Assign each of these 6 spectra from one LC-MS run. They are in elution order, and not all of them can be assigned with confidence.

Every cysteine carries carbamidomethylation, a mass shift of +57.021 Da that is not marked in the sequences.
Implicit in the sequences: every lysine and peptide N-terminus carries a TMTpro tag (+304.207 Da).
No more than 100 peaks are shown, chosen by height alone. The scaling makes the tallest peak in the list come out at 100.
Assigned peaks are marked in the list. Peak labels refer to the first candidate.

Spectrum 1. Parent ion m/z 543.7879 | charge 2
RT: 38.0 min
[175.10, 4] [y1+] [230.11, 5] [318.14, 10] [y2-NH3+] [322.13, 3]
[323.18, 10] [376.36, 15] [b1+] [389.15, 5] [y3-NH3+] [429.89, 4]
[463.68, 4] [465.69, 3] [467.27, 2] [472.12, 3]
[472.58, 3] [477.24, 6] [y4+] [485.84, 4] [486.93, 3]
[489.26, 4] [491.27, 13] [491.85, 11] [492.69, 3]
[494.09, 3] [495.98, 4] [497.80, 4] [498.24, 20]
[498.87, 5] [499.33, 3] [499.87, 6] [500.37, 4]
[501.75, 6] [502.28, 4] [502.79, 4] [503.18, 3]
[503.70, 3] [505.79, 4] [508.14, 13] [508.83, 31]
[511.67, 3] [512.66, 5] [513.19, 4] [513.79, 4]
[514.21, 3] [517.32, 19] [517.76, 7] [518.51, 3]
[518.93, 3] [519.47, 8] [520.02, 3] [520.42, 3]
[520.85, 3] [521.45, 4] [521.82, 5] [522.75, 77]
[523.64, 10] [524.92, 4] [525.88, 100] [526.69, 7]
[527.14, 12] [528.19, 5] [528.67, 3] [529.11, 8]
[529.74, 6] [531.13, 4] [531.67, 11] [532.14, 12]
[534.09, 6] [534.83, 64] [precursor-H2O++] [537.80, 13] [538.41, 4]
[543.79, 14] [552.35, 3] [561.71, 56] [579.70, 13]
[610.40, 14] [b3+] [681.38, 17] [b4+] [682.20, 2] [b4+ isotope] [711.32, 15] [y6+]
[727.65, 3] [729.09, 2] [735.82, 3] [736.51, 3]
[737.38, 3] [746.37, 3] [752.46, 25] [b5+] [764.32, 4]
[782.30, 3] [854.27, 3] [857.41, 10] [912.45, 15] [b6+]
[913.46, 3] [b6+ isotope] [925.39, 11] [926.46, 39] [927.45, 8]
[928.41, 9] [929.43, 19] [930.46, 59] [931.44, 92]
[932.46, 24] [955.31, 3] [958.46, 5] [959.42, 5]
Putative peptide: AYAAACR
P(correct): 50%

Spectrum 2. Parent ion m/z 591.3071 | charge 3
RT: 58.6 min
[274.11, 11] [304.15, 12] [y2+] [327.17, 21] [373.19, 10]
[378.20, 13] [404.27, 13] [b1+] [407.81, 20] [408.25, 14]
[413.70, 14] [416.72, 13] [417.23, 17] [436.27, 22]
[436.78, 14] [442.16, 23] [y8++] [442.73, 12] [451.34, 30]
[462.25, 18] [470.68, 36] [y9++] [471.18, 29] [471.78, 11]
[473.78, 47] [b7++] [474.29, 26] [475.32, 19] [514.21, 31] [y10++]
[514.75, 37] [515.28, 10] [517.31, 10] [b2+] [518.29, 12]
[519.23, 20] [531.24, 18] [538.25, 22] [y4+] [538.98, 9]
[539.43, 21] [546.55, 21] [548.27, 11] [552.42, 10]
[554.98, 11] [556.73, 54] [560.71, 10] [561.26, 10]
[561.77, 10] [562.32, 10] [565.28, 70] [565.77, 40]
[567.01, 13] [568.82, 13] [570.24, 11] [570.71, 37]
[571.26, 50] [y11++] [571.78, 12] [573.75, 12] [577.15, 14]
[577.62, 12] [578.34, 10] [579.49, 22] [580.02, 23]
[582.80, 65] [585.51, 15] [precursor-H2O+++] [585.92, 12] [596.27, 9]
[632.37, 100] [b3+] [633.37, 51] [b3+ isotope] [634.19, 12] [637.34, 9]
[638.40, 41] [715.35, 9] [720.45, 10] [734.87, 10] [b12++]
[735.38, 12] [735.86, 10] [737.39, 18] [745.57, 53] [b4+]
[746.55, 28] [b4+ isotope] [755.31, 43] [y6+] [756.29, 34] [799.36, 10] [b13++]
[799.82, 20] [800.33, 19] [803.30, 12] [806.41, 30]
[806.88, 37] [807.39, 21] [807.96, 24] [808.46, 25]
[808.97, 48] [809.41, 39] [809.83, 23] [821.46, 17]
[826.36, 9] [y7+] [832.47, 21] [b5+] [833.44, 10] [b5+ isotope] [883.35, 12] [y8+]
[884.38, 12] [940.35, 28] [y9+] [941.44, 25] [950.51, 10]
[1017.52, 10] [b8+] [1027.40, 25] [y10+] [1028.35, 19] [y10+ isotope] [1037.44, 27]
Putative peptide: VLDISGGACGPHER
P(correct): 99%
Theoretical neutral mass: 1770.9008 Da | Precursor error: -0.7 ppm | Matched intensity: 31% | Bond coverage: 11 of 13 | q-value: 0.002 | Source protein: Peptidase M20 domain-containing protein 2 (KY5_3422c, A0A291Q9G8) | Residues: 332-345 | Organism: Streptomyces formicae | Order taken from the database: C9-G10, P11-H12

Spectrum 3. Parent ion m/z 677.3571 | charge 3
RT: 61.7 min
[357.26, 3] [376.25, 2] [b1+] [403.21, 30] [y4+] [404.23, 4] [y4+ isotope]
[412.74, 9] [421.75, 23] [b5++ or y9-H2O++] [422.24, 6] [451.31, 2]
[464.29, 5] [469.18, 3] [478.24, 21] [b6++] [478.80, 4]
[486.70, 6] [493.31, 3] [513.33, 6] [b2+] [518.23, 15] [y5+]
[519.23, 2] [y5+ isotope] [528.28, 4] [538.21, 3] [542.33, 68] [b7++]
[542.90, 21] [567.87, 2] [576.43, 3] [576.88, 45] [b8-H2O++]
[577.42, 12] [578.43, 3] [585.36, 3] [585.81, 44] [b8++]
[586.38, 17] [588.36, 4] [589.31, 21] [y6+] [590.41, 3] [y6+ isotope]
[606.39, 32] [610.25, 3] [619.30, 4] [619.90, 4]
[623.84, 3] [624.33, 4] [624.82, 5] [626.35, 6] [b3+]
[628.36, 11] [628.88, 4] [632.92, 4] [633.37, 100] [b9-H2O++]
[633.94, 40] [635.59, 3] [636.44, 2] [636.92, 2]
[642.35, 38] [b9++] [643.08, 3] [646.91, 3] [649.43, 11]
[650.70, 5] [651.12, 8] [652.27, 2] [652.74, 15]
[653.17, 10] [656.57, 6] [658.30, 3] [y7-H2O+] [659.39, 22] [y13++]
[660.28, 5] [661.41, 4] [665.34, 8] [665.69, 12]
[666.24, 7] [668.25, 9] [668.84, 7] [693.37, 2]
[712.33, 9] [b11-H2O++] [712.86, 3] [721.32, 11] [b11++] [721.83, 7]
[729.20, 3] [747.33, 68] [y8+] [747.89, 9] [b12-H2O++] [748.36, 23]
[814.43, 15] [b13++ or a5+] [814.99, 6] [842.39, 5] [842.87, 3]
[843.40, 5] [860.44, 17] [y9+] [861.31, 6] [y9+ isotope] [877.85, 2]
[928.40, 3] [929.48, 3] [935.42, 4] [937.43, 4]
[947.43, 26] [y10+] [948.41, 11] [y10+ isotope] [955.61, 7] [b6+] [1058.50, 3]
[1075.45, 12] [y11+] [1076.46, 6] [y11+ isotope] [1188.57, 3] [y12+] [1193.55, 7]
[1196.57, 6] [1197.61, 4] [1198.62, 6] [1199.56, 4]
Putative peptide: AHLSELQSIASAN[Deamidated]GGNR
P(correct): 98%
Theoretical neutral mass: 2029.0513 Da | Precursor error: -0.9 ppm | Matched intensity: 59% | Bond coverage: 12 of 16 | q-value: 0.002 | Source protein: Aminopeptidase Y (Arg, Lys, Leu preference) (KY5_4733c, A0A291QDH2) | Residues: 55-71 | Organism: Streptomyces formicae | Order taken from the database: A10-S11, G14-R17

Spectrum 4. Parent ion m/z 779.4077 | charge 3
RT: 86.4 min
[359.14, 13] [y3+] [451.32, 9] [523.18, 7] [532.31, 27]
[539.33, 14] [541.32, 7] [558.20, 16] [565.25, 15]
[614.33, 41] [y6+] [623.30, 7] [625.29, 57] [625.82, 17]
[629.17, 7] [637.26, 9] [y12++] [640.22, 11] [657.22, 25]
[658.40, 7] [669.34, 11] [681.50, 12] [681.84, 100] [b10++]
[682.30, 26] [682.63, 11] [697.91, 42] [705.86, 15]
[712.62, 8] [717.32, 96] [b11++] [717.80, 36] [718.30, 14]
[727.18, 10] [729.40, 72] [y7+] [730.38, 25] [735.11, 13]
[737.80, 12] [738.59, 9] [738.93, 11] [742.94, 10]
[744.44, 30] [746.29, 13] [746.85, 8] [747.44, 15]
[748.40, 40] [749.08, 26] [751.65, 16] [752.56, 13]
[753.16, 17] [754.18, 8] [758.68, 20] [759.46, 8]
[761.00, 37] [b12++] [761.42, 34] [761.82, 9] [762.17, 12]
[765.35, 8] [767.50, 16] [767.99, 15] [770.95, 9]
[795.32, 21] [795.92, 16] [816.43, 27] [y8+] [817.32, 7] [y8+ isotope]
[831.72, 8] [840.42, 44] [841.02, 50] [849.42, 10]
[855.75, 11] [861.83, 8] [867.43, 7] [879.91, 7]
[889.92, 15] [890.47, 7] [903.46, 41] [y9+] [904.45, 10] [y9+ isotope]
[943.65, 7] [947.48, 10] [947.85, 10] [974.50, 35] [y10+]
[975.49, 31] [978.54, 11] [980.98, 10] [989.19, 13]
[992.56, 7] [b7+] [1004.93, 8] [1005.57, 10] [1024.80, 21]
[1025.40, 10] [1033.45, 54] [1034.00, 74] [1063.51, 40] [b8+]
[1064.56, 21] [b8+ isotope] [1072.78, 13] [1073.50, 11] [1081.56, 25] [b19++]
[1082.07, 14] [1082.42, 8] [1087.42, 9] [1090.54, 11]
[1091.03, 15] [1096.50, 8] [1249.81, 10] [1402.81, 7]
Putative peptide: ATLDATDAWLASSDPSAALR
P(correct): 90%
Theoretical neutral mass: 2335.1980 Da | Precursor error: +1.4 ppm | Matched intensity: 30% | Bond coverage: 9 of 19 | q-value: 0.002 | Source protein: Aminopeptidase N (KY5_2782, A0A291Q7N3) | Residues: 815-834 | Organism: Streptomyces formicae | Order taken from the database: A1-D7, W9-L10, P15-A17, A18-L19

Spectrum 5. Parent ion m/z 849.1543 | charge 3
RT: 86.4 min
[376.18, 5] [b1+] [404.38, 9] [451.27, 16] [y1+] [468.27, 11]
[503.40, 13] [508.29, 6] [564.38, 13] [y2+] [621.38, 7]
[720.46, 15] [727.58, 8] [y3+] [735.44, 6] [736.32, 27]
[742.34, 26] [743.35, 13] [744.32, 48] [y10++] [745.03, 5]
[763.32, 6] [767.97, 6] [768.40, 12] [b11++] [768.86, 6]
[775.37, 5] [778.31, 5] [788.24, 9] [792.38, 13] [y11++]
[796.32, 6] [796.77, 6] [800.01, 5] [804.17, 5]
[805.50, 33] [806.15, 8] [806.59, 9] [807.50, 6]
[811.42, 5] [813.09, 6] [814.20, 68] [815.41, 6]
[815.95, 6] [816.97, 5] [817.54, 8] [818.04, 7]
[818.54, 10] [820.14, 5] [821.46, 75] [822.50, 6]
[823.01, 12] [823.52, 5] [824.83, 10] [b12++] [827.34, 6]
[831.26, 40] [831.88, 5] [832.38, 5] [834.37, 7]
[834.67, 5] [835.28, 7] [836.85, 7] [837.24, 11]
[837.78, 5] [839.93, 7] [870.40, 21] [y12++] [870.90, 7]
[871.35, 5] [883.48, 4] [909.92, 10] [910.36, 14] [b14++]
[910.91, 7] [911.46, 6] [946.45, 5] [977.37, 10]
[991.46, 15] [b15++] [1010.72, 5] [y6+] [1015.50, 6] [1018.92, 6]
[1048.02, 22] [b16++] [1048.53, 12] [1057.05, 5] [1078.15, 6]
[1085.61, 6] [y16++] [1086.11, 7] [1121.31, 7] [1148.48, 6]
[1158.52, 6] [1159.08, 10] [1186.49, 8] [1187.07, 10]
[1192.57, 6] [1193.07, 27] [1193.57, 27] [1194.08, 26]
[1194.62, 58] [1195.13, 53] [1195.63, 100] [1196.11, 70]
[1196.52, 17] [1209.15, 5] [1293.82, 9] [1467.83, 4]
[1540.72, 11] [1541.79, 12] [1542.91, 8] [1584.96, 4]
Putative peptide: ATLTDRPPYSEIGLYLK
P(correct): 85%
Theoretical neutral mass: 2544.4449 Da | Precursor error: -1.5 ppm | Matched intensity: 15% | Bond coverage: 9 of 16 | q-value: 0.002 | Source protein: Putative esterase (KY5_7363, A0A291QL08) | Residues: 222-238 | Organism: Streptomyces formicae | Order taken from the database: T2-D5, P8-E11, G13-L14

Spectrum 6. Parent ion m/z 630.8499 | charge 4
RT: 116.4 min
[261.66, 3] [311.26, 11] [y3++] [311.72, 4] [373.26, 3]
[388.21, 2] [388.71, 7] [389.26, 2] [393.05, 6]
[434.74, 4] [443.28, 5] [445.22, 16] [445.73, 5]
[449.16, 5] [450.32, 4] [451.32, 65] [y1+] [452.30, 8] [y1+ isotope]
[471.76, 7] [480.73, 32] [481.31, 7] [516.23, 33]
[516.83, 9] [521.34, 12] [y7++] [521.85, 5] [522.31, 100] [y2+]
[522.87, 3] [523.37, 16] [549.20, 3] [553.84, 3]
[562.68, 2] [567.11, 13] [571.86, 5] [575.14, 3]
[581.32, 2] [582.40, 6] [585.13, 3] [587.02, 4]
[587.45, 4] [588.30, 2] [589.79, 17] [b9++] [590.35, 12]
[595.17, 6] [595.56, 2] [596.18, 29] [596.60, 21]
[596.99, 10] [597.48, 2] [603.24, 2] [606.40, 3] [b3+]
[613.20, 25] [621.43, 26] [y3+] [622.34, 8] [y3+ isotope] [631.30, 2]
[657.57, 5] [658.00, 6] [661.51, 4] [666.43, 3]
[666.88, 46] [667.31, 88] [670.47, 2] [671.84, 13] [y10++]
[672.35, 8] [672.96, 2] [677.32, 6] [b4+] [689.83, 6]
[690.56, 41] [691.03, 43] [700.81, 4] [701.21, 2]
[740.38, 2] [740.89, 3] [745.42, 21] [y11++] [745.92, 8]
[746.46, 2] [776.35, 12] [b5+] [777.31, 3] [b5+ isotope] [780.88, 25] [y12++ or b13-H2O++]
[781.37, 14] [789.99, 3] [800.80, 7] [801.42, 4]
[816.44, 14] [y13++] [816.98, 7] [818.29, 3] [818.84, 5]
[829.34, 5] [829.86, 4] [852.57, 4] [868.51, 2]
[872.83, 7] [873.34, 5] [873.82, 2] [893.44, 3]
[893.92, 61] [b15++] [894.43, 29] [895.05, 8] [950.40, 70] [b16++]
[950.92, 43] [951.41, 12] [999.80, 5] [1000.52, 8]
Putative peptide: DADAVLAAFAETVGEIVAK and a sodium ion in place of a proton (+21.982 Da), position not fixed by the fragments
P(correct): 90%
Source protein: DNA-binding protein HU 1 (KY5_3107c, A0A291Q9G9) | Residues: 20-38 | Organism: Streptomyces formicae

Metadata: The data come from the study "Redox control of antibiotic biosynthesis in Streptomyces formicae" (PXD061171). Taxonomy: Streptomyces formicae. Cleavage enzyme: trypsin. How were the spectra acquired? On Orbitrap Eclipse, using CID. Fragment masses are of low resolution, good to about 0.5 m/z.